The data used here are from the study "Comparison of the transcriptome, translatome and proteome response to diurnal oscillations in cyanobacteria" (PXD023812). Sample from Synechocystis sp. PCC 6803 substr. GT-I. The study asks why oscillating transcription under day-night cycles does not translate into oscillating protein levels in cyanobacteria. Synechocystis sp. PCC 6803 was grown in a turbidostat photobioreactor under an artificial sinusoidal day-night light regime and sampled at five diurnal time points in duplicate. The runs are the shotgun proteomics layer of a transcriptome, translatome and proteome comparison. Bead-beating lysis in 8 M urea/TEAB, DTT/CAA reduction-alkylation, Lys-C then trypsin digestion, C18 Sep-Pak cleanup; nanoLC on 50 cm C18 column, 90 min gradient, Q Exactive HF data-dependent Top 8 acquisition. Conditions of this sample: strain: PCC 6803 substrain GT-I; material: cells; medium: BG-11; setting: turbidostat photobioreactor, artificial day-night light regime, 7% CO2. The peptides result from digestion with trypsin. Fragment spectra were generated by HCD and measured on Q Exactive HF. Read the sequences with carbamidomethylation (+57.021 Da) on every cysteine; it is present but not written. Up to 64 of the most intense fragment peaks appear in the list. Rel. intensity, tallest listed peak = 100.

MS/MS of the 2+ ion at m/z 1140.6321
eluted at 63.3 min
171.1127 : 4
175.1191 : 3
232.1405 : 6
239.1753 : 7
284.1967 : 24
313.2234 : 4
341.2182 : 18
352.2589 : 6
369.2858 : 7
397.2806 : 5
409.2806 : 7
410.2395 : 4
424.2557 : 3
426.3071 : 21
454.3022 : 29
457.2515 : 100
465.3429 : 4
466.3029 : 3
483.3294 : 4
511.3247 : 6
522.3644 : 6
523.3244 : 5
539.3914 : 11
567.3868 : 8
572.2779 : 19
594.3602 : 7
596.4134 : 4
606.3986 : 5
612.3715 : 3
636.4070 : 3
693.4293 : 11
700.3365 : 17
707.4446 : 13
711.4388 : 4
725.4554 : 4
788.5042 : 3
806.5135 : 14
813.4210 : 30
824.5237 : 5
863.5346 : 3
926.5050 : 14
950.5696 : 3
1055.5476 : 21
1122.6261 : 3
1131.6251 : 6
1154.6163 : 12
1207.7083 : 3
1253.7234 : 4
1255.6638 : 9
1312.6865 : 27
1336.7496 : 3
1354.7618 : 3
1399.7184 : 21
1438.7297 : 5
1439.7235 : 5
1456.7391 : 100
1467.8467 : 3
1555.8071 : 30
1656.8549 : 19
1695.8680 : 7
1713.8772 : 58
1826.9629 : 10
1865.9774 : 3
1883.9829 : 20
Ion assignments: {"171.1127": "b2", "175.1191": "y1", "232.1405": "y2", "284.1967": "b3", "341.2182": "internal GLLG", "369.2858": "a4", "397.2806": "b4", "426.3071": "a5", "454.3022": "b5", "457.2515": "y4", "539.3914": "a6", "567.3868": "b6", "572.2779": "y5", "606.3986": "b7-H2O", "700.3365": "y6", "707.4446": "b8-H2O", "725.4554": "b8", "806.5135": "b9-H2O", "813.4210": "y7", "824.5237": "b9", "863.5346": "b10-H2O", "926.5050": "y8", "950.5696": "b11-H2O", "1055.5476": "y9", "1131.6251": "p-H2O(2+)", "1154.6163": "y10", "1207.7083": "b14-H2O", "1255.6638": "y11", "1312.6865": "y12", "1336.7496": "b15-H2O", "1354.7618": "b15", "1399.7184": "y13", "1438.7297": "y14-H2O", "1439.7235": "y14-NH3", "1456.7391": "y14", "1467.8467": "b16", "1555.8071": "y15", "1656.8549": "y16", "1695.8680": "y17-H2O", "1713.8772": "y17", "1826.9629": "y18", "1865.9774": "y19-H2O", "1883.9829": "y19"}
Proposed peptide: IGLLGLGTVGSGTVEILQDPQGR 0.99
Modified residues: none
Formula: C99H170N28O33
Precursor error: +0.5 ppm
Bond coverage: 20 of 22
Protein match: Homoserine dehydrogenase (hom, P52986)
Location: 5-27
Species: Synechocystis sp.
Precursor neutral mass: 2279.250 Da
Residues whose order the peaks leave open: I1-G2, P20-Q21